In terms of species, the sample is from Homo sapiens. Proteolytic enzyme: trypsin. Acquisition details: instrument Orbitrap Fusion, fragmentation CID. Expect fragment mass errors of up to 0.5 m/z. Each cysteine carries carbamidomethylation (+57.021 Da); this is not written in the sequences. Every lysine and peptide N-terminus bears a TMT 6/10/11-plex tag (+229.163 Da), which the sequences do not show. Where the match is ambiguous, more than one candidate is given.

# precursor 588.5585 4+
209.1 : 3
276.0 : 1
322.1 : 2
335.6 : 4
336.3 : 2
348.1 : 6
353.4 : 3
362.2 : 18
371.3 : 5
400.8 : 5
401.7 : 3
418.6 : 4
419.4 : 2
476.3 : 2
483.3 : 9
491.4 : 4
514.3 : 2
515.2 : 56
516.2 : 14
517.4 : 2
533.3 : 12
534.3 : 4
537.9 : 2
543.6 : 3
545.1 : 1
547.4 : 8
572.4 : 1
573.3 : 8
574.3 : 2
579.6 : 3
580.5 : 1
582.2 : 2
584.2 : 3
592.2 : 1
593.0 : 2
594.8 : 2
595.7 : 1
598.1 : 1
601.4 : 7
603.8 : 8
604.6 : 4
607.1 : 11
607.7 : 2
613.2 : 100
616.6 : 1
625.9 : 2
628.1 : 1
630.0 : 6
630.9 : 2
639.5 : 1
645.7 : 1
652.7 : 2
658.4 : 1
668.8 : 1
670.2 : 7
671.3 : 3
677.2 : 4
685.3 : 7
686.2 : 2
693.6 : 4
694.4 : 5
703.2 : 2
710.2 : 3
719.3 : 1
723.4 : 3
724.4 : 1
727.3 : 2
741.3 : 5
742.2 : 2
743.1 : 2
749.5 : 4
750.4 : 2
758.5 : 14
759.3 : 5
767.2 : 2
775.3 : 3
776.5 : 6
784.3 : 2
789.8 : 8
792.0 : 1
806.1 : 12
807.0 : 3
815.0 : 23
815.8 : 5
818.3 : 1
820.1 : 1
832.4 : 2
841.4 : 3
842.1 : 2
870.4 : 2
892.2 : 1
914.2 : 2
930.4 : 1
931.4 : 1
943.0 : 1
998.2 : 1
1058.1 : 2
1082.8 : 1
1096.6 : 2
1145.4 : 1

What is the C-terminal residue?
Arginine (R).

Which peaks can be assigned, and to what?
[(476.3, "y4"), (533.3, "y5"), (670.2, "y6"), (573.3, "y10(2+)"), (630.0, "y11(2+)"), (758.5, "y13(2+)"), (815.0, "y14(2+)"), (613.2, "y16(3+)"), (515.2, "b3"), (362.2, "b5(2+)"), (483.3, "b7(2+)"), (603.8, "b9(2+)"), (806.1, "b12(2+)"), (841.4, "b13(2+)"), (607.1, "b14(3+) or y16-18(3+)"), (516.2, "b3+i"), (534.3, "y5+i"), (671.3, "y6+i")]

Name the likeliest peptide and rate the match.
GLDAHLEQIFQEAHGMVAR
How sure: confident
Competing matches: none found

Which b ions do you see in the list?
b3, b5, b7, b9, b12 and b13.